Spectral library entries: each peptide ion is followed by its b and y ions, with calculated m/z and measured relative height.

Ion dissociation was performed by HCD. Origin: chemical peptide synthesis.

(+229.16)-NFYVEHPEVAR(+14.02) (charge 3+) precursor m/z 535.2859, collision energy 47
189.135[46%] [y(1)]
260.172[6%] [y(2)]
293.171[4%] [y(5)²⁺]
344.213[72%] [b(1)]
359.240[26%] [y(3)]
488.283[25%] [y(4)]
491.282[100%] [b(2)]
585.336[48%] [y(5)]
654.345[67%] [b(3)]
722.394[4%] [y(6)]
753.413[18%] [b(4)]
851.437[1%] [y(7)]
882.456[7%] [b(5)]

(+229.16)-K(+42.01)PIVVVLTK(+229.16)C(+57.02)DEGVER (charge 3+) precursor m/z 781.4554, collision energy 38
175.119[29%] [y(1)]
304.162[2%] [y(2)]
305.710[4%] [b(3)²⁺]
355.244[7%] [b(4)²⁺]
400.276[100%] [b(1)]
403.230[1%] [y(3)]
404.778[4%] [b(5)²⁺]
454.313[2%] [b(6)²⁺]
460.251[17%] [y(4)]
497.328[3%] [b(2)]
589.294[38%] [y(5)]
610.413[13%] [b(3)]
611.308[3%] [y(8)²⁺]
661.832[5%] [y(9)²⁺]
704.321[3%] [y(6)]
709.481[16%] [b(4)]
718.374[5%] [y(10)²⁺]
740.007[4%] [b(9)²⁺]
767.908[5%] [y(11)²⁺]
808.549[12%] [b(5)]
817.443[5%] [y(12)²⁺]
864.352[5%] [y(7)]
866.977[8%] [y(13)²⁺]
877.536[17%] [b(11)²⁺]
907.618[7%] [b(6)]
923.519[2%] [y(14)²⁺]
942.057[4%] [b(12)²⁺]
970.568[3%] [b(13)²⁺]
972.045[44%] [y(15)²⁺]
1020.102[2%] [b(14)²⁺]
1084.624[7%] [b(15)²⁺]
1221.609[3%] [y(8)]
1322.657[5%] [y(9)]
1435.741[5%] [y(10)]
1534.810[4%] [y(11)]
1633.878[3%] [y(12)]

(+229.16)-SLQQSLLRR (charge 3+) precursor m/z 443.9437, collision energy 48
166.114[2%] [y(2)²⁺]
175.119[99%] [y(1)]
222.656[2%] [y(3)²⁺]
279.198[2%] [y(4)²⁺]
317.202[100%] [b(1)]
322.714[2%] [y(5)²⁺]
331.220[2%] [y(2)]
430.286[44%] [b(2)]
444.304[1%] [y(3)]
450.772[1%] [y(7)²⁺]
507.314[1%] [y(8)²⁺]
558.345[17%] [b(3)]
644.420[1%] [y(5)]
686.403[3%] [b(4)]
773.435[2%] [b(5)]

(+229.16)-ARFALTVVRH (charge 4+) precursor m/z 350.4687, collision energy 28
156.077[36%] [y(1)]
206.127[7%] [y(3)²⁺]
229.158[9%] [b(2)²⁺]
255.661[4%] [y(4)²⁺]
301.207[1%] [b(1)]
302.692[12%] [b(3)²⁺]
306.185[2%] [y(5)²⁺]
312.178[28%] [y(2)]
338.211[68%] [b(4)²⁺]
394.753[70%] [b(5)²⁺]
411.246[100%] [y(3)]
415.266[15%] [b(9)³⁺]
445.276[85%] [b(6)²⁺]
494.811[16%] [b(7)²⁺]
510.315[29%] [y(4)]
544.345[6%] [b(8)²⁺]
611.362[10%] [y(5)]
675.414[4%] [b(4)]
724.446[1%] [y(6)]
788.498[4%] [b(5)]
889.546[5%] [b(6)]
988.614[1%] [b(7)]

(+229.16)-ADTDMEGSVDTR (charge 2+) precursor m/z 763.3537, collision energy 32
175.119[1%] [y(1)]
276.167[25%] [y(2)]
301.207[1%] [b(1)]
391.194[1%] [y(3)]
416.234[4%] [b(2)]
517.282[1%] [b(3)]
632.309[5%] [b(4)]
634.315[2%] [y(6)]
763.349[100%] [b(5)]
892.392[2%] [b(6)]
894.399[4%] [y(8)]
949.413[1%] [b(7)]
1009.425[1%] [y(9)]
1036.445[1%] [b(8)]
1110.473[2%] [y(10)]
1135.514[1%] [b(9)]
1225.500[1%] [y(11)]
1250.541[13%] [b(10)]

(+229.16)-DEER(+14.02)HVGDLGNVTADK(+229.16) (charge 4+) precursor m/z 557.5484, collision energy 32
281.674[1%] [y(3)²⁺]
332.197[4%] [y(4)²⁺]
345.197[1%] [b(1)]
376.276[19%] [y(1)]
394.530[3%] [b(8)³⁺]
432.224[1%] [b(9)³⁺]
451.232[5%] [b(10)³⁺]
474.240[4%] [b(2)]
489.246[17%] [b(11)³⁺]
491.303[39%] [y(2)]
505.267[2%] [b(6)²⁺]
522.269[5%] [b(12)³⁺]
555.951[9%] [b(13)³⁺]
562.340[43%] [y(3)]
591.291[18%] [b(8)²⁺]
647.833[5%] [b(9)²⁺]
663.387[30%] [y(4)]
676.344[21%] [b(10)²⁺]
733.365[100%] [b(11)²⁺]
762.456[1%] [y(5)]
782.899[15%] [b(12)²⁺]
833.423[1%] [b(13)²⁺]

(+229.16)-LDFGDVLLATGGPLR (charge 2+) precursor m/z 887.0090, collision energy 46
175.119[43%] [y(1)]
343.254[25%] [b(1)]
385.256[7%] [y(3)]
442.277[9%] [y(4)]
458.281[66%] [b(2)]
499.299[12%] [y(5)]
556.327[1%] [y(11)²⁺]
600.346[7%] [y(6)]
605.350[7%] [b(3)]
662.371[7%] [b(4)]
671.383[9%] [y(7)]
777.398[100%] [b(5)]
784.468[6%] [y(8)]
876.466[38%] [b(6)]
897.552[5%] [y(9)]
989.551[21%] [b(7)]
996.620[23%] [y(10)]
1102.635[4%] [b(8)]
1111.647[2%] [y(11)]
1168.668[3%] [y(12)]
1173.672[1%] [b(9)]
1315.737[10%] [y(13)]
1430.764[3%] [y(14)]

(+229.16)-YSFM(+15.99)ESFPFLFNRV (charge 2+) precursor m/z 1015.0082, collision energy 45
274.187[12%] [y(2)]
388.230[11%] [y(3)]
393.234[100%] [b(1)]
480.266[83%] [b(2)]
535.299[9%] [y(4)]
627.334[62%] [b(3)]
648.383[9%] [y(5)]
774.369[5%] [b(4)]
795.451[4%] [y(6)]
892.504[25%] [y(7)]
903.412[6%] [b(5)]
990.444[8%] [b(6)]
1039.572[24%] [y(8)]
1126.604[20%] [y(9)]
1137.512[4%] [b(7)]
1255.647[10%] [y(10)]

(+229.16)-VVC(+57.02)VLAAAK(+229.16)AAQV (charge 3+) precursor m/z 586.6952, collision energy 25
118.086[2%] [y(1)]
246.145[29%] [y(2)]
317.182[12%] [y(3)]
388.219[11%] [y(4)]
408.761[2%] [y(6)²⁺]
444.279[5%] [y(7)²⁺]
479.798[5%] [y(8)²⁺]
588.338[13%] [b(3)]
685.933[77%] [b(9)²⁺]
687.406[53%] [b(4)]
721.452[58%] [b(10)²⁺]
745.477[21%] [y(5)]
756.970[100%] [b(11)²⁺]
800.490[22%] [b(5)]
816.514[20%] [y(6)]
821.000[7%] [b(12)²⁺]
871.527[13%] [b(6)]
887.551[19%] [y(7)]
942.564[4%] [b(7)]
958.588[21%] [y(8)]

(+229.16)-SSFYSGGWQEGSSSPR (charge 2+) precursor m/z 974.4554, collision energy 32
175.119[55%] [y(1)]
272.172[42%] [y(2)]
317.202[75%] [b(1)]
359.204[17%] [y(3)]
404.234[66%] [b(2)]
446.236[16%] [y(4)]
551.303[88%] [b(3)]
590.289[100%] [y(6)]
699.308[3%] [y(13)²⁺]
714.366[88%] [b(4)]
719.332[23%] [y(7)]
801.398[49%] [b(5)]
847.390[25%] [y(8)]
858.419[42%] [b(6)]
915.441[56%] [b(7)]
1033.470[15%] [y(9)]
1090.491[41%] [y(10)]
1101.520[46%] [b(8)]
1147.513[55%] [y(11)]
1229.579[35%] [b(9)]
1234.545[90%] [y(12)]
1358.621[50%] [b(10)]
1397.608[68%] [y(13)]
1415.643[12%] [b(11)]
1502.675[12%] [b(12)]
1544.676[32%] [y(14)]
1589.707[12%] [b(13)]
1631.708[49%] [y(15)]
1676.739[18%] [b(14)]
1773.792[14%] [b(15)]